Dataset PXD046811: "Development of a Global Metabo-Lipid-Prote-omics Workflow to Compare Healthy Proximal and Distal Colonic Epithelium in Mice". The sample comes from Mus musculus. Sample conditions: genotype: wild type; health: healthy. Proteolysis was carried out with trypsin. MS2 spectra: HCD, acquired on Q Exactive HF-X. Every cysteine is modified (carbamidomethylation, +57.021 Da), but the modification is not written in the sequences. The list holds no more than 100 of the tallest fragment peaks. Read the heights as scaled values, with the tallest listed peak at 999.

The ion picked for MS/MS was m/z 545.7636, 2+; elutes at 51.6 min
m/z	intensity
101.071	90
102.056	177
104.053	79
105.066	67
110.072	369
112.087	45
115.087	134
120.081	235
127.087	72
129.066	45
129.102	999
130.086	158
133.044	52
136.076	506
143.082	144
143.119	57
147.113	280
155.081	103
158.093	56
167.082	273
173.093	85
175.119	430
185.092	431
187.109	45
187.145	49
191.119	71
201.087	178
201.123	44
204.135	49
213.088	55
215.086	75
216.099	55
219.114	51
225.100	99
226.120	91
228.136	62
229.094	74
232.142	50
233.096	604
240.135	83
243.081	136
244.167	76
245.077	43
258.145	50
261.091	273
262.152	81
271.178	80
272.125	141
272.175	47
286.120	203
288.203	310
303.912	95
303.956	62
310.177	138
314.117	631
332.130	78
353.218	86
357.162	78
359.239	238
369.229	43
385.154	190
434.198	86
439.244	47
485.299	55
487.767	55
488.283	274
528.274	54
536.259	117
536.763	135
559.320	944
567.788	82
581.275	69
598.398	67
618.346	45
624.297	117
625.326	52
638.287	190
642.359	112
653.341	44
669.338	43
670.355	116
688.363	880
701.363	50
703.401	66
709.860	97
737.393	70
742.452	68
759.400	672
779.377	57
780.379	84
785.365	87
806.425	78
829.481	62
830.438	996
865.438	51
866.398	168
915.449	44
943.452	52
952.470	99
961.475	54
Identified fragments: 175.119 (y1) | 288.203 (y2) | 359.239 (y3) | 488.283 (y4) | 559.320 (y5) | 688.363 (y6) | 759.400 (y7) | 830.438 (y8) | 961.475 (y9) | 261.091 (b2) | 332.130 (b3) | 158.093 (y1-NH3) | 271.178 (y2-NH3) | 670.355 (y6-H2O) | 243.081 (b2-H2O) | 314.117 (b3-H2O) | 385.154 (b4-H2O) | 102.056 (a1) | 233.096 (a2) | 536.763 (prec-H2O^2+) | 115.087 (internal AA-CO) | 143.082 (internal AA) | 173.093 (internal AE-CO) | 201.087 (internal AE) | 272.125 (internal AAE) | 104.053 (imm M) | 112.087 (imm R-NH3)
Best candidate: EMAAEAEALR
Match probability: 99%
Elemental formula: C44H75N13O17S
Theoretical neutral mass: 1089.5125 Da
Error: +0.2 ppm
Backbone bonds with an ion: 9 of 9
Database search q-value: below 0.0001
Taxon: Mus musculus
Order taken from the database: none